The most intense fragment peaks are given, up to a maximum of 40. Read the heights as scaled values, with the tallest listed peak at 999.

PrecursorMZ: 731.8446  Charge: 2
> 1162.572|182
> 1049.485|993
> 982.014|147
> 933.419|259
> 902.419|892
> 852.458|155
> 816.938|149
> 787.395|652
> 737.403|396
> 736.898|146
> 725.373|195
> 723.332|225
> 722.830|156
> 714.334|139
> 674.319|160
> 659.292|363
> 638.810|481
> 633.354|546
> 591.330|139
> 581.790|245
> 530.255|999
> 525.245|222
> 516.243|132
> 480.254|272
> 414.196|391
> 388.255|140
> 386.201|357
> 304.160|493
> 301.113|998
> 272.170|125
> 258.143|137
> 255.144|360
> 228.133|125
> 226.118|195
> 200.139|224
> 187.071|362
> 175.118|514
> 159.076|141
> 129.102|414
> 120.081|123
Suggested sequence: GENLFDKEPEER
Probability correct: 99%
Modified residues: none
Chemical formula: C62H95N17O24
Calculated monoisotopic mass: 1461.6736 Da
Precursor error: +0.7 ppm
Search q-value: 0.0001
Neutral mass: 1461.675 Da
Residues the ladder does not order: G1-E2, P9-E10
Interpreted peaks: y_1 at 175.118, y_2 at 304.160, y_4 at 530.255, y_5 at 659.292, y_6 at 787.395, y_7 at 902.419, y_8 at 1049.485, y_8 2+ at 525.245, y_9 at 1162.572, y_9 2+ at 581.790, y_10 2+ at 638.810, b_2 at 187.071, b_3 at 301.113, b_4 at 414.196, b_8 at 933.419, y_8-H2O 2+ at 516.243, a_2 at 159.076, a_4 at 386.201, prec-H2O 2+ at 722.830, prec-NH3 2+ at 723.332, NL-CO internal at 200.139, NL internal at 228.133, KE internal at 258.143, imm(F) at 120.081

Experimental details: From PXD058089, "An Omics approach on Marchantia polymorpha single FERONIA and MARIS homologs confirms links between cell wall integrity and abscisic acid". Organism: Marchantia polymorpha. Conditions of this sample: run type: fraction series; material: thallus with rhizoids; pooled conditions: Tak-1, Tak-2, Mpfer-1, Mpmri-1; extract: strong cation exchange fractionation; fraction: SCX fraction 7. Enzyme used for proteolysis: trypsin. Setup: Q Exactive Plus, HCD.